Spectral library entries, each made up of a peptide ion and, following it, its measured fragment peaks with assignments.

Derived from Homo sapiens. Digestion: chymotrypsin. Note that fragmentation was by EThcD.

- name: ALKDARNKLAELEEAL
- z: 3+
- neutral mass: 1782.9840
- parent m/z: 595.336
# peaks
    148.5145 (961)
    178.3117 (2955)
    178.3183 (1357)
    306.1454 (1154)
    318.1818 (886)
    330.2504 (1345) = c3
    355.0707 (2127)
    357.0682 (2536)
    389.1325 (544)
    390.1355 (690)
    391.1287 (10000)
    489.2677 (571)
    516.3152 (632) = c5
    530.2343 (679)
    541.3044 (581)
    542.3079 (4359)
    577.2087 (2227)
    670.9049 (516) = c12^2+
    671.4069 (568) = c6-1
    672.4167 (1161) = c6
    735.4259 (2719) = c13^2+
    735.9274 (3080) = c13^2+ M+1
    757.4196 (795)
    786.4578 (979) = c7
    792.4308 (1680) = z14^2+
    799.9475 (3855) = c14^2+
    813.4614 (738)
    813.9597 (1071)
    835.4664 (2569) = c15^2+
    848.9714 (1850) = z15^2+
    862.9937 (4915)
    963.3693 (642)
    971.5778 (863)
    999.5488 (985) = z9
    1016.5734 (597)
    1069.4993 (1011)
    1072.4974 (1109)
    1076.4585 (688)
    1113.5923 (1015) = z10
    1133.5013 (676)
    1172.4930 (1494)
    1172.6571 (542)
    1188.5110 (806)
    1188.6830 (838)
    1189.5156 (1268)
    1189.5946 (1025)
    1189.6866 (2417)
    1190.5234 (1669)
    1190.6075 (1100)
    1191.5303 (3317)
    1192.0605 (548)
    1192.1910 (1182)
    1269.6958 (775) = z11
    1340.7296 (580) = z12
    1455.7559 (1567) = z13
    1469.8391 (916) = c13
    1584.8575 (1117) = z14+1
    1599.8922 (1153)
    1600.8907 (1244)
    1626.9071 (599)
    1670.9312 (1055)
    1697.9391 (912) = z15+1
    1698.9474 (1035) = z15+1 M+1
    1725.9843 (2359)
$$$$
How sure: 0.99

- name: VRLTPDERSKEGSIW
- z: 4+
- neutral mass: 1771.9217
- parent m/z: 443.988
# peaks
    178.3146 (1570)
    187.0630 (885)
    205.0974 (1169) = y1
    229.1550 (1297)
    273.2038 (2368) = c2
    286.1767 (1126)
    369.1727 (759)
    378.1780 (896)
    386.2882 (2632) = c3
    411.7176 (1234)
    425.7151 (1337)
    434.7205 (10000)
    439.4866 (1049) = parent-18^4+
    439.7372 (755) = parent-18^4+ M+1
    462.2358 (3549) = y4
    473.7484 (1739) = z8^2+
    492.7842 (3970) = c8^2+
    508.7632 (1546)
    523.6193 (1573) = b14^3+
    529.2948 (3758) = c14^3+
    534.5998 (956)
    536.3002 (5260) = c9^2+
    538.2698 (3457) = z9^2+
    571.9789 (1955)
    595.7834 (1425) = z10^2+
    600.3477 (3544) = c10^2+
    601.2744 (967)
    613.3560 (2688)
    618.3008 (6486)
    634.3936 (1114)
    640.2849 (967)
    642.8624 (3156)
    652.3196 (1186) = y11^2+
    656.4107 (722)
    658.2957 (1050)
    664.8685 (1422) = c11^2+
    693.3801 (6128) = c12^2+
    694.8337 (2964) = z12^2+
    699.4165 (4859) = c6
    703.3550 (4422) = z6
    728.3616 (1247)
    736.8959 (841) = c13^2+
    741.3823 (857)
    751.3758 (2817) = z13^2+
    771.4322 (1032)
    772.3754 (3194)
    785.4290 (1298)
    790.3872 (4086) = z7
    793.9413 (1319)
    813.5209 (778)
    828.4592 (4460) = c7
    829.9304 (847)
    841.4463 (747)
    841.5287 (807)
    857.9608 (2888)
    946.4887 (740) = z8
    947.4951 (1662) = z8+1
    985.5665 (921)
    1072.6001 (931)
    1076.5383 (1737) = z9+1
    1191.5652 (1043) = z10+1
    1285.7250 (1394)
    1389.6653 (858) = z12+1
    1502.7506 (965) = z13+1
$$$$
How sure: 0.99

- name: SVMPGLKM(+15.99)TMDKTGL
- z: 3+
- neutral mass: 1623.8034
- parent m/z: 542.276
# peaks
    178.3107 (449)
    178.3174 (563)
    215.1393 (340)
    249.1238 (307)
    263.1393 (292)
    277.1551 (302)
    402.2483 (350) = z4
    467.2511 (314)
    489.2502 (724) = c5
    508.2523 (323)
    517.2754 (270) = z5
    617.8499 (377)
    651.3723 (329)
    654.3401 (278) = y12^2+
    660.3600 (540)
    661.3655 (1439)
    672.7169 (275)
    676.3380 (830)
    676.8403 (853) = c12^2+
    711.8503 (470) = z13^2+
    716.7289 (679)
    722.0679 (273)
    722.4043 (574)
    723.3798 (332)
    724.3825 (673)
    727.3654 (282) = c13^2+
    730.4295 (833) = c7
    749.3637 (555) = z7
    755.8764 (796) = c14^2+
    776.8693 (301)
    820.4402 (439)
    829.4803 (403)
    864.4700 (804)
    877.4647 (883) = c8
    896.3995 (521) = z8
    915.5222 (296)
    922.0210 (450)
    931.5135 (554)
    933.5166 (878)
    934.5193 (3569)
    951.0341 (485)
    953.4688 (756)
    978.5118 (285) = c9
    1009.0762 (265)
    1025.0714 (293)
    1040.5487 (311)
    1053.5807 (268)
    1060.6125 (259)
    1061.6024 (376)
    1065.5513 (357)
    1066.5537 (9780)
    1075.0939 (1774)
    1082.5728 (2352)
    1083.1011 (388)
    1083.5811 (10000)
    1084.1075 (1319)
    1106.5970 (304)
    1109.5521 (611) = c10
    1137.5787 (840) = z10
    1224.5809 (794) = c11
    1302.7422 (432)
    1352.6750 (413) = c12
    1423.7002 (383) = z13+1
    1511.7488 (325)
$$$$
How sure: 0.99

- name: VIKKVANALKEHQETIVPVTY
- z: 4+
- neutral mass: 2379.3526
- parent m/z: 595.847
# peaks
    178.3099 (979)
    178.3165 (3023)
    182.0814 (1542) = y1
    185.1651 (1449) = a2
    283.1294 (1611) = y2
    358.2820 (8556) = c3
    442.3637 (976)
    477.8280 (1310) = c9^2+
    486.3776 (5673) = c4
    519.8691 (1452)
    541.8754 (6142) = c10^2+
    562.3011 (997) = z5
    585.4462 (1742) = c5
    606.3970 (5226) = c11^2+
    656.4832 (3967) = c6
    673.0733 (992)
    700.0867 (1517) = b19^3+
    705.4246 (1330)
    705.7608 (3266) = c19^3+
    714.3709 (1939) = z12^2+
    719.1043 (1282)
    733.7689 (2740) = b20^3+
    738.9563 (1631) = c13^2+
    739.4456 (6342) = c20^3+
    770.5263 (1275) = c7
    770.9125 (1041) = z13^2+
    771.4127 (1153) = z13^2+ M+1
    803.4773 (1731) = c14^2+
    828.4360 (993)
    841.5640 (1977) = c8
    863.4530 (3081) = z15^2+
    870.9816 (1886)
    872.9767 (1041)
    884.9785 (4019)
    885.8456 (1649)
    892.9869 (2356)
    893.4913 (6496)
    893.9937 (9272)
    894.3505 (1200)
    898.9706 (1883) = z16^2+
    910.5437 (2779) = c16^2+
    948.5049 (4967) = z17^2+
    949.0059 (6549) = z17^2+ M+1
    954.6476 (2968) = c9
    956.5146 (1696) = y17^2+
    957.0154 (2475) = y17^2+ M+1
    1008.6036 (2416) = c18^2+
    1012.5530 (10000) = z18^2+
    1058.1382 (2702) = c19^2+
    1076.5995 (5020) = z19^2+
    1082.7427 (1334) = c10
    1087.1582 (1389)
    1087.6591 (2014)
    1109.1655 (3089)
    1211.7849 (1060) = c11
    1212.7920 (1506) = c11 M+1
    1299.6371 (3681) = z11
    1315.6544 (1338) = y11
    1427.7333 (970) = z12
    1428.7385 (1688) = z12+1
    1727.9188 (1084)
    1786.9802 (2457)
    1897.0076 (1167) = z17+1
    1898.0111 (1841) = z17+1 M+1
$$$$
How sure: 0.99